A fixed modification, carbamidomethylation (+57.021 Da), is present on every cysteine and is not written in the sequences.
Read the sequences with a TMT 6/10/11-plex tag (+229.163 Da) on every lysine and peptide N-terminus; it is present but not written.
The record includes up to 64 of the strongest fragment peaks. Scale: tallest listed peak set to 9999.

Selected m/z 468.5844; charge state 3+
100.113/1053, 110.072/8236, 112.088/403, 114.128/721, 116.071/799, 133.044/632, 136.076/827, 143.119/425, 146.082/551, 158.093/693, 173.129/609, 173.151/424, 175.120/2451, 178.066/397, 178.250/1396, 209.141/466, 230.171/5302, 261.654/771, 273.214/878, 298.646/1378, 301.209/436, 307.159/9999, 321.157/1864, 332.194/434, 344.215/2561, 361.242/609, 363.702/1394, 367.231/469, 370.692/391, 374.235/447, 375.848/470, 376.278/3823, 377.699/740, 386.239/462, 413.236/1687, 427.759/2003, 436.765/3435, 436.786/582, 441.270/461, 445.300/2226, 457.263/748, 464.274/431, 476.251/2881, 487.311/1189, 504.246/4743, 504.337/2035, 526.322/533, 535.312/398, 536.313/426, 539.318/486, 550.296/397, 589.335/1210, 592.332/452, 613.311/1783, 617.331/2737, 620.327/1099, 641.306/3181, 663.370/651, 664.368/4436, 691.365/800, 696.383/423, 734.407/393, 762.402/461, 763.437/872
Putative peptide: NCHVCQK (prob. 99%)
Modifications: only the fixed ones | Calculated mass: 1402.7215 Da | Share of listed intensity explained: 46% | Backbone bonds with an ion: 6 of 6 | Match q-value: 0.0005 | Neutral mass: 1402.731 Da | Order not shown by the fragments: none
Interpreted peaks: immonium H at 110.072, immonium C(cam) at 133.044, tag ion at 230.171, b3++ at 321.157, b1 at 344.215, b4++ at 370.692, y1 at 376.278, a2 at 476.251, y2-NH3 at 487.311, b2 at 504.246, y2 at 504.337, a3 at 613.311, b3 at 641.306, y3 at 664.368, y4 at 763.437

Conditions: The material is from Desulfitobacterium hafniense DCB-2. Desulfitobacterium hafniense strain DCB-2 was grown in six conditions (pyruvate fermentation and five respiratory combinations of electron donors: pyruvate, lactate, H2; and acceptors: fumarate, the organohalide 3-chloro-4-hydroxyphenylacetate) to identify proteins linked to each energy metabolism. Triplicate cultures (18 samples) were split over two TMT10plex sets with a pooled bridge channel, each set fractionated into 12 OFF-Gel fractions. Sample conditions: strain: DCB-2; material: cells; extract: OFF-Gel peptide fraction; fraction: 12. The protein sample was treated with trypsin for digestion. Run on Orbitrap Fusion Lumos, fragmented with HCD.